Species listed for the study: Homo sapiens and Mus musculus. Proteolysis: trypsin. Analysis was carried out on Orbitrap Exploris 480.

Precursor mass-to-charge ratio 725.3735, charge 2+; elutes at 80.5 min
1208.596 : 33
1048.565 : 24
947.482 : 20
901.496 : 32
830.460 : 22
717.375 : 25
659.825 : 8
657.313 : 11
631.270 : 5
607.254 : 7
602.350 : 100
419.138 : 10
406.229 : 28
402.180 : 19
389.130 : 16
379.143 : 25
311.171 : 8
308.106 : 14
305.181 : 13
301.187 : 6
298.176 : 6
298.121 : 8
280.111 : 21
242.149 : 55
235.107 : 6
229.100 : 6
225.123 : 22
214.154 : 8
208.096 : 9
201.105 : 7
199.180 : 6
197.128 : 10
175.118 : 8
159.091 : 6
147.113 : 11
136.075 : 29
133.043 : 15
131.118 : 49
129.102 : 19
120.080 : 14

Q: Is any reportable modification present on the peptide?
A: Yes, report carbamidomethylation on C3.

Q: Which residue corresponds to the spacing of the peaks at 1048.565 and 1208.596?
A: The observed gap, 160.031, agrees with the residue mass of cysteine (C) with carbamidomethylation, 160.031.

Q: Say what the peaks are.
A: Imm-F at 120.080, y1-H2O+ at 129.102, Imm-C(cam) at 133.043, y1+ at 147.113, internal PV at 197.128, a2+ at 214.154, b2-NH3+ at 225.123, b2+ at 242.149, internal C[Carbamidomethyl]F-CO at 280.111, internal PVT at 298.176, y3+ at 305.181, internal C[Carbamidomethyl]F at 308.106, internal C[Carbamidomethyl]FA at 379.143, b3+ at 402.180, y4+ at 406.229, y6+ at 602.350, y12-H2O++ at 659.825, y7+ at 717.375, y8+ at 830.460, y9+ at 901.496, y10+ at 1048.565, y11+ at 1208.596

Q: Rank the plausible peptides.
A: LQC[Carbamidomethyl]FALDPVTSAK (confidence 0.99)

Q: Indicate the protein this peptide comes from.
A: Centrosomal protein of 120 kDa (CEP120, Q8N960, Homo sapiens), residues 77 to 89.